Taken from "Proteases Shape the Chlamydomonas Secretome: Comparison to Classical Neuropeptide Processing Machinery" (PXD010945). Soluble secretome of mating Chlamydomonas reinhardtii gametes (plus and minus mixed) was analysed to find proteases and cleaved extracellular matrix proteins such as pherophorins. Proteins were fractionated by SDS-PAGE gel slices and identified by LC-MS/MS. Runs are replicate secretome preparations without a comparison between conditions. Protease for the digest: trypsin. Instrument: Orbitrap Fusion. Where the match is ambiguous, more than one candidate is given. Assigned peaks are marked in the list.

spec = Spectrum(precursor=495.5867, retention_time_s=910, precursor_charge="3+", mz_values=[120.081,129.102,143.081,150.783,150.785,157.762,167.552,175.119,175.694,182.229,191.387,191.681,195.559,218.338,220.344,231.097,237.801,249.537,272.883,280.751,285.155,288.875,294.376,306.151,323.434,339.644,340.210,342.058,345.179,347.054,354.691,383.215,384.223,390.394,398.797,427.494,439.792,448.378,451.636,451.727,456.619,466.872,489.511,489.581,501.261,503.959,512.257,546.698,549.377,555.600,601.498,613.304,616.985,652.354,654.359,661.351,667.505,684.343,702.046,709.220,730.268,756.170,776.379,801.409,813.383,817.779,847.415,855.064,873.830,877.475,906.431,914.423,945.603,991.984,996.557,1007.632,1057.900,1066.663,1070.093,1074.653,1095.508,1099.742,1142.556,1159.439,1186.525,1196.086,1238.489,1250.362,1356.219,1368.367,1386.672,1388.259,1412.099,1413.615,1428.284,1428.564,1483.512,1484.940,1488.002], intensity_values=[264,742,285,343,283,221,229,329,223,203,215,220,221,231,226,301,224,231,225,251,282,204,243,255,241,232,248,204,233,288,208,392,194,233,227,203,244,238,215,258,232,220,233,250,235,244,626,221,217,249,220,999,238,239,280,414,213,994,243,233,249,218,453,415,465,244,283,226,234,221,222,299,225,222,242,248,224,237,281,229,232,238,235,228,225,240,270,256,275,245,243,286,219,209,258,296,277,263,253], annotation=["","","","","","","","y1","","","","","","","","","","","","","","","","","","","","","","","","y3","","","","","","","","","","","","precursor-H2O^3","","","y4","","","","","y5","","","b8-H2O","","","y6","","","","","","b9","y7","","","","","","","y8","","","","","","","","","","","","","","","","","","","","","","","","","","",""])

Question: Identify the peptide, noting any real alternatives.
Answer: KAAAASATEATEAHR
Match probability: 99%
Runners-up: none

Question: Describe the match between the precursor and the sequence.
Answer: With a calculated m/z of 495.5866, the error comes to +0.2 ppm.

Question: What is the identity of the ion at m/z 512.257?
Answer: That peak, m/z 512.257, is y4: the last 4 residues (EAHR), charge 1+.